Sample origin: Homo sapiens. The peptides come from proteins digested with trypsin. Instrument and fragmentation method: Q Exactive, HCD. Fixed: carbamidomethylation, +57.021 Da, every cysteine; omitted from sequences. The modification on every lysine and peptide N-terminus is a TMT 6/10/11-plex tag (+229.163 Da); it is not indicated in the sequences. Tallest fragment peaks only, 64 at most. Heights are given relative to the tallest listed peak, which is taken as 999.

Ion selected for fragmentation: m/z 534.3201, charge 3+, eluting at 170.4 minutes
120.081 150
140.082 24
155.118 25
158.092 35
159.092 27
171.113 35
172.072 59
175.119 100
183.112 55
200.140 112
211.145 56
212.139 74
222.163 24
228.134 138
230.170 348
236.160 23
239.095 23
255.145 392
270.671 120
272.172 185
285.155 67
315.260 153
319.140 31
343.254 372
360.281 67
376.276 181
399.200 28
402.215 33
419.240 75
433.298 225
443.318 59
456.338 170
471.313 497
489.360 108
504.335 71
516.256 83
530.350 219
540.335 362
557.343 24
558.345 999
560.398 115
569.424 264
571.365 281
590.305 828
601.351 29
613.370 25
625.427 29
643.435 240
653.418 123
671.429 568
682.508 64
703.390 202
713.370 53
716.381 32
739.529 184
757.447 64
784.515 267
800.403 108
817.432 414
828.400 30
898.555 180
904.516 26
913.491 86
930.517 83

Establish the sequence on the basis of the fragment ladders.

From precursor m/z 534.3201 and charge 3+, the neutral mass comes to 1599.938 Da.

y fragments, read from the C-terminus, starting with one water and one proton (19.018):
y1 175.119: +156.101 = R
y2 272.172: +97.053 = P
y3 419.240: +147.068 = F
y5 590.305: +171.065 = tentatively G + N, order unknown
y6 703.390: +113.085 = L/I
y7 817.432: +114.042 = N
y8 930.517: +113.085 = L/I
Whole peptide (MH+) minus the last y ion: 670.43 = a gap, left open

b ions in order from the N-terminus, measured from a proton (1.007):
b1 343.254: +342.247 = L/I with the terminal +229.16
b2 471.313: +128.059 = Q
b3 558.345: +87.032 = S
b4 671.429: +113.084 = L/I
b5 784.515: +113.086 = L/I
b6 898.555: +114.040 = N

What the steps support is LQSLLNL<gap 171.065>FPR; they leave the rest open. Mass does not tell L from I, so L stands for either.

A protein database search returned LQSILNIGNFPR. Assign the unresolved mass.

GN accounts for the 171.065 gap (calc. 171.064).
Calculated mass 1599.930 Da; observed 1599.938 Da.

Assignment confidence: 90%
Peak assignments:
mz,ion
558.345,b3
590.305,y5
671.429,b4
471.313,b2
817.432,y7
255.145,y2-17
343.254,b1
540.335,b3-18
230.170,tag ion
784.515,b5
643.435,a4
530.350,a3
703.390,y6
272.172,y2
898.555,b6
315.260,a1
120.081,F immonium
228.134,int(LN)
653.418,b4-18
200.140,int(LN-28)
800.403,y7-17
175.119,y1
913.491,y8-17
516.256,y4-17
930.517,y8
419.240,y3
285.155,int(NIG)
172.072,int(GN)
443.318,a2
158.092,y1-17
171.113,int(IG)
402.215,y3-17
319.140,int(GNF)
399.200,int(NIGN)